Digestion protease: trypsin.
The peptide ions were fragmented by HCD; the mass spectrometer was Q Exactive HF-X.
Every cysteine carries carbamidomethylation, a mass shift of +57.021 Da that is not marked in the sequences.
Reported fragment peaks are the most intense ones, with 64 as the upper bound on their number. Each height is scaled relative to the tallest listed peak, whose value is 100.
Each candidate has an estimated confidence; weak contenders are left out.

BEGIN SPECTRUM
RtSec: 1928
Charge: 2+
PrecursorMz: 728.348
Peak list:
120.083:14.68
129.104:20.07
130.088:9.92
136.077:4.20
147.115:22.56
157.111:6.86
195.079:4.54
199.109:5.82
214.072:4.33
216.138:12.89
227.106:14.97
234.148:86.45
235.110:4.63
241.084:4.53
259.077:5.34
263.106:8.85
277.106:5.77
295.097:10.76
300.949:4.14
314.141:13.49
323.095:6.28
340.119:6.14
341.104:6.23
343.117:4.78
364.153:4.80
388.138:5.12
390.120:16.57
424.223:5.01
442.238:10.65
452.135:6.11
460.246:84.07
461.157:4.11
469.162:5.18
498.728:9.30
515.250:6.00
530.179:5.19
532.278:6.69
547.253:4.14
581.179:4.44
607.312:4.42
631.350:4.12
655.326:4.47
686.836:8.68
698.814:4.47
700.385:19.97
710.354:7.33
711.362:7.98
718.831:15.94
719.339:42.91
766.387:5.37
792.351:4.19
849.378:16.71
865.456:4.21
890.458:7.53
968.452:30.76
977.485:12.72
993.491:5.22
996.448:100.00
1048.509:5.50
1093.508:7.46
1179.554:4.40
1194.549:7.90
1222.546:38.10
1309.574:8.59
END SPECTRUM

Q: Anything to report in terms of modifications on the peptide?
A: No modification to report.

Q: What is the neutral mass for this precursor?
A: First m/z − 1.00728, then × 2: 1454.681 Da.

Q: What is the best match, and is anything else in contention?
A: RPGGYCTGFPESK
Est. probability: 0.99

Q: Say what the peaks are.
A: 120.083 = Imm-F, 129.104 = y1-H2O, 130.088 = y1-NH3, 136.077 = Imm-Y, 147.115 = y1, 199.109 = int. PE-CO, 216.138 = y2-H2O, 227.106 = int. PE, 234.148 = y2, 314.141 = int. PES, 442.238 = y4-H2O, 460.246 = y4, 498.728 = b9^2+, 547.253 = b10^2+, 607.312 = y5, 719.339 = precursor-H2O^2+, 792.351 = b7, 849.378 = b8, 968.452 = a9, 996.448 = b9, 1093.508 = b10, 1194.549 = a11, 1222.546 = b11, 1309.574 = b12

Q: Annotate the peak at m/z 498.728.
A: Peak at m/z 498.728, assigned b9^2+: the first 9 residues (RPGGYCTGF), charge 2+.

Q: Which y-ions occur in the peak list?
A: y1, y2, y4 and y5.